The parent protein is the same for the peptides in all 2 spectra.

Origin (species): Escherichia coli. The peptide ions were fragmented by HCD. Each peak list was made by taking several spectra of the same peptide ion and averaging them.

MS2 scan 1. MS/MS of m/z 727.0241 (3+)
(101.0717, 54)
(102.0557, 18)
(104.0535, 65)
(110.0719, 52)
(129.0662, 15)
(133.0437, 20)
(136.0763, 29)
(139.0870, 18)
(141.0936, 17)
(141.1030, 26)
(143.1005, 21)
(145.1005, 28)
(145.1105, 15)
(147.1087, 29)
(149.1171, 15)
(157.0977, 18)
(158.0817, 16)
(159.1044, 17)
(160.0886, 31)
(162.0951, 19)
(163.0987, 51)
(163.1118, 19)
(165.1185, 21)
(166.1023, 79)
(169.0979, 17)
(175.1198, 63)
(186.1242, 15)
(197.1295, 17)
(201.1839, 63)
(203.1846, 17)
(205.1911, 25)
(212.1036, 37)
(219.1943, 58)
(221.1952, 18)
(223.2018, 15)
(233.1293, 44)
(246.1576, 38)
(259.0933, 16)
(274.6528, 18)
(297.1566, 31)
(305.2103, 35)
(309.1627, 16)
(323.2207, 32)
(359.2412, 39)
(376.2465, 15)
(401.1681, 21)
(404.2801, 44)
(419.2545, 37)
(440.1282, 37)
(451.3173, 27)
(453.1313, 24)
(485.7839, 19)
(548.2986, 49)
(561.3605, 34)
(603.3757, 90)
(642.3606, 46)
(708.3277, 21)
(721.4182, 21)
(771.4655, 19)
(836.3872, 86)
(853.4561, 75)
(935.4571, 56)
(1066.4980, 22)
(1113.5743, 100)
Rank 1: (itraq8)-NEC(cam)QVMPYPNPADIAR (0.99)
Explained peaks:
- imm Q, 101.0717
- imm E, 102.0557
- imm M, 104.0535
- imm C(cam), 133.0437
- imm Y, 136.0763
- y1+, 175.1198
- y2+, 246.1576
- cleaved tag, 305.2103
- y3+, 359.2412
- b1+, 419.2545
- b2+, 548.2986
- y6+, 642.3606
- b3+, 708.3277
- b4+, 836.3872
- y8+, 853.4561
- b5+, 935.4571
- b6+, 1066.4980
- y10+, 1113.5743

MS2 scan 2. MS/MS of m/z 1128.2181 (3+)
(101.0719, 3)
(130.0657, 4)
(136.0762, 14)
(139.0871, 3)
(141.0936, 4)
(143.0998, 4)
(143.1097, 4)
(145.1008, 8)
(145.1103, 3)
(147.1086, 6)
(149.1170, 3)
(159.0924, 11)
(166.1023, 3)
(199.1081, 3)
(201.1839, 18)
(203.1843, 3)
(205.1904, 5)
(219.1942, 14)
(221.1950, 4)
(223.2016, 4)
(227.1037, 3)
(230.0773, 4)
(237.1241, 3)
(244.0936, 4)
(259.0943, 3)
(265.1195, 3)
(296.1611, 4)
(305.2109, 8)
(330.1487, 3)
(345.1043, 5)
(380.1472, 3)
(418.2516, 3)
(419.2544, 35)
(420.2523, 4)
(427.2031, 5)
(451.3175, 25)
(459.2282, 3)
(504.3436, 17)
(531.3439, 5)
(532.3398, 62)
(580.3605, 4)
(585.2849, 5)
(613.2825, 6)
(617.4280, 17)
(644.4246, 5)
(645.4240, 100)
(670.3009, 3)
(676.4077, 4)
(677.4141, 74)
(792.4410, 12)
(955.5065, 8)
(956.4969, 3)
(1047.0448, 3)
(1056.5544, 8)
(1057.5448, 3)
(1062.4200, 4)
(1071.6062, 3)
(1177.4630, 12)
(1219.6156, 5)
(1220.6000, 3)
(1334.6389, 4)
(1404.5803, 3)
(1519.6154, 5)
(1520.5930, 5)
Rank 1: (itraq8)-NLIPPTMWGYNDDVQDYTYDPEK(itraq8) (0.99)
Explained peaks:
- imm Q, 101.0719
- imm Y, 136.0762
- imm W, 159.0924
- int(PT), 199.1081
- int(PE), 227.1037
- int(ND), 230.0773
- int(YT-CO), 237.1241
- int(QD), 244.0936
- int(YT), 265.1195
- int(PPT), 296.1611
- cleaved tag, 305.2109
- int(PTM), 330.1487
- int(NDD), 345.1043
- int(DYT), 380.1472
- b1+, 419.2544
- b1+ isotope, 420.2523
- int(PPTM), 427.2031
- y1+, 451.3175
- a2+, 504.3436
- b2+, 532.3398
- y2+, 580.3605
- int(PPTMW), 613.2825
- a3+, 617.4280
- b3+, 645.4240
- int(PPTMWG), 670.3009
- y3+, 677.4141
- y4+, 792.4410
- y5+, 955.5065
- y5+ isotope, 956.4969
- y6+, 1056.5544
- y6+ isotope, 1057.5448
- y7+, 1219.6156
- y7+ isotope, 1220.6000
- y8+, 1334.6389

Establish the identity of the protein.
Dipeptide-binding protein (dppA, P23847).

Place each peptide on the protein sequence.
NECQVMPYPNPADIAR (260-275), NLIPPTMWGYNDDVQDYTYDPEK (336-358).

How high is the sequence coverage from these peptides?
Of the 535 residues in the protein, the peptides cover 39, or 7%.